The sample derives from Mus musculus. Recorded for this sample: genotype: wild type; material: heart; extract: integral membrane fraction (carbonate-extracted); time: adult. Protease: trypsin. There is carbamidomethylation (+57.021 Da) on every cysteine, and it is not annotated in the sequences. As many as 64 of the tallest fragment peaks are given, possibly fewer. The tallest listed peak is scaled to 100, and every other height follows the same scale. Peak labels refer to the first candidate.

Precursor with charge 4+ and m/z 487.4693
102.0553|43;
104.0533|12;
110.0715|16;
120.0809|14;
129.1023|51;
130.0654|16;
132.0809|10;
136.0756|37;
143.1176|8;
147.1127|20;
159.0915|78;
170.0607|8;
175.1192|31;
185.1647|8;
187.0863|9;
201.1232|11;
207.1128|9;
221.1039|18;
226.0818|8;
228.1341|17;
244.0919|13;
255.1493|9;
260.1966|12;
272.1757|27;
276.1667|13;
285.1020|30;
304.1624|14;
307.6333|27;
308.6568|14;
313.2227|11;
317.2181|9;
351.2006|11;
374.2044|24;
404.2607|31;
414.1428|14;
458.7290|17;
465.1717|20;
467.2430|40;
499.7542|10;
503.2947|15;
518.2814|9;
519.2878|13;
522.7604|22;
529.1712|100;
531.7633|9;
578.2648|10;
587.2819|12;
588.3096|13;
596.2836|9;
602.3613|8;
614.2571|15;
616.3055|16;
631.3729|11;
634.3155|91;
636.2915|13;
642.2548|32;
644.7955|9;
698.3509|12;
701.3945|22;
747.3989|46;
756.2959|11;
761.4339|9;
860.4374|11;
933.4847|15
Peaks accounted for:
175.1192  y1 +R
276.1667  y2 +T
404.2607  y3 +K
519.2878  y4 +D
634.3155  y5 +S(fo)
747.3989  y6 +I
374.2044  y6^2+
933.4847  y7 +W
467.2430  y7^2+
531.7633  y8^2+ +E
596.2836  y9^2+ +E
285.1020  b2 +M(ox)H
414.1428  b3 +E
529.1712  b4 +D
642.2548  b5 +I
756.2959  b6 +N
616.3055  y5-18
308.6568  y5-18^2+
458.7290  y7-17^2+
522.7604  y8-18^2+
587.2819  y9-18^2+
644.7955  y10-17^2+
221.1039  b2-64
465.1717  b4-64
614.2571  a5
226.0818  int. NE-18
228.1341  int. IN
244.0919  int. NE
102.0553  imm E
104.0533  imm M
110.0715  imm H
159.0915  imm W
Candidates, best first:
- M(ox)HEDINEEWIS(fo)DKTR [high, 85%]
Chemical formula: C81H123N23O31S; Calculated mass: 1945.8476 Da; Mass error: +0.3 ppm; Matched intensity: 64%; Bond coverage: 13 of 14; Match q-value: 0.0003; Observed mass: 1945.848 Da; Stretches of unproven order: M1-H2